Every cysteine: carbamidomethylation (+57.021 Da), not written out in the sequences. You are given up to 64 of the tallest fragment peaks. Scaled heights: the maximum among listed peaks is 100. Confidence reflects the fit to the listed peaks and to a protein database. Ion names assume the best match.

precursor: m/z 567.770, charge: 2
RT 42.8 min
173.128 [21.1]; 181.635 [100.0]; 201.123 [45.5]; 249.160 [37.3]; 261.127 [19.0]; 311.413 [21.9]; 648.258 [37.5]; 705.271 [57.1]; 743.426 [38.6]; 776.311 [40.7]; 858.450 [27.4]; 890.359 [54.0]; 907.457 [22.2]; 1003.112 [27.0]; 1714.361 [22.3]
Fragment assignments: {"705.271": "b6", "890.359": "b8", "776.311": "b7", "648.258": "b5", "261.127": "b2"}
Peptide candidates:
#1 M[+15.9949]LEEEGANIL (99%)
Modified residues: oxidation on M1
Intensity explained: 36%
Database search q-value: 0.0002
Protein: Dolichyl-phosphate-mannose--protein mannosyltransferase 1 (PMT1, P33775)
Taxon: Saccharomyces cerevisiae
Neutral mass: 1133.525 Da
Specificity: one end was not made by the enzyme
Residues whose order the peaks leave open: M1-L2

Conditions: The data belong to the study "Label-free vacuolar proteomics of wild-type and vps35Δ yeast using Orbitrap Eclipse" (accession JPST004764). The sample material stems from Saccharomyces cerevisiae. Experimental condition: strain: BY4741; material: isolated vacuoles; genotype: wild type; time: stationary phase. Digestion enzyme: trypsin. Acquisition: HCD on Orbitrap Eclipse.